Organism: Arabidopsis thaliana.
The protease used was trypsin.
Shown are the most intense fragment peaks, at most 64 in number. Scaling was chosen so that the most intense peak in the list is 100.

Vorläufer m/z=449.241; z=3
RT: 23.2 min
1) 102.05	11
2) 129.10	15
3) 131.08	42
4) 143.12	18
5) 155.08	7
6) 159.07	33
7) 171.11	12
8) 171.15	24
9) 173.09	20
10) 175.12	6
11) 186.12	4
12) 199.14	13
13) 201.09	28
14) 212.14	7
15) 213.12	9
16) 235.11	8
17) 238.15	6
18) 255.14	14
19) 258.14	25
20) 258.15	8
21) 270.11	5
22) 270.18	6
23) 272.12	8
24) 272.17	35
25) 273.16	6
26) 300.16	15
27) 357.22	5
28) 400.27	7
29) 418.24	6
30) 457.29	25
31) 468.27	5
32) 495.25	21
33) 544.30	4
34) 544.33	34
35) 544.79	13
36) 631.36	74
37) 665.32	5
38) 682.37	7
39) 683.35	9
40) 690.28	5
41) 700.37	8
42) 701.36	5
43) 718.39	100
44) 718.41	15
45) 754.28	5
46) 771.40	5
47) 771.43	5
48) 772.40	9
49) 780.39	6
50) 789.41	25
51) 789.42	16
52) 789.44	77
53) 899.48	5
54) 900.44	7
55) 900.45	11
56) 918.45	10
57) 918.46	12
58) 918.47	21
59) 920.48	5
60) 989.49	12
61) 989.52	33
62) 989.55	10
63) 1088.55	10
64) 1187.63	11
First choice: SAVVAEASSSGKPR - 99%
Mods: none | Intensity explained: 64% | Bonds covered: 12 of 13 | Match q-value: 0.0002 | Neutral mass: 1344.701 Da | Residues whose order the peaks leave open: S1-A2
Fragment assignments: y1 = 175.12 | y2 = 272.17 | y3 = 400.27 | y4 = 457.29 | y5 = 544.33 | y6 = 631.36 | y7 = 718.39 | y8 = 789.42 | y9 = 918.47 | y10 = 989.49 | y10++ = 495.25 | y11 = 1088.55 | y11++ = 544.79 | y12 = 1187.63 | b2 = 159.07 | b3 = 258.14 | b4 = 357.22 | y2-NH3 = 255.14 | y7-H2O = 700.37 | y7-NH3 = 701.36 | y8-H2O = 771.40 | y8-NH3 = 772.40 | y9-H2O = 900.45 | a2 = 131.08 | int AV = 171.11 | int VV-CO = 171.15 | int GK = 186.12 | int VV = 199.14 | int AE = 201.09 | int AVV = 270.18 | int AEA = 272.12 | int VAE = 300.16